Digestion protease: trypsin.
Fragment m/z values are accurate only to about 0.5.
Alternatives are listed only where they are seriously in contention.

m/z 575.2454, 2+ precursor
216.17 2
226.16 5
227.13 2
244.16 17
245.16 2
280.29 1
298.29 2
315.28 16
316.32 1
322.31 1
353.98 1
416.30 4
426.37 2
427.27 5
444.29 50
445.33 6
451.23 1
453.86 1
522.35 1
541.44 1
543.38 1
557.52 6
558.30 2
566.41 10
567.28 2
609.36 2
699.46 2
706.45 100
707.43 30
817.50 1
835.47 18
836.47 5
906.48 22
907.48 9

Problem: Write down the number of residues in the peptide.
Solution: A total of 10 residues.

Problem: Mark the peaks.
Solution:
a(2)	216.17
b(2)-H2O	226.16
b(2)	244.16
b(3)-NH3	298.29
b(3)	315.28
a(4)	416.30
b(4)-H2O	426.37
b(4)-NH3	427.27
b(4)	444.29
b(4)+i	445.33
y(4)	522.35
p-H2O²⁺	566.41
y(5)	609.36
y(6)	706.45
y(6)+i	707.43
y(7)	835.47
y(7)+i	836.47
y(8)	906.48
y(8)+i	907.48

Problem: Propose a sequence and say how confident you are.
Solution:
1. NEAEPSAEM(ox)R	99%

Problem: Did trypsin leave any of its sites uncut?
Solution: No missed sites.

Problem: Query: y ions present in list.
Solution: y4, y5, y6, y7 and y8.

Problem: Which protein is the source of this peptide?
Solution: AprB (aprB, A8JZM2, Bathymodiolus thermophilus), residues 100 to 109.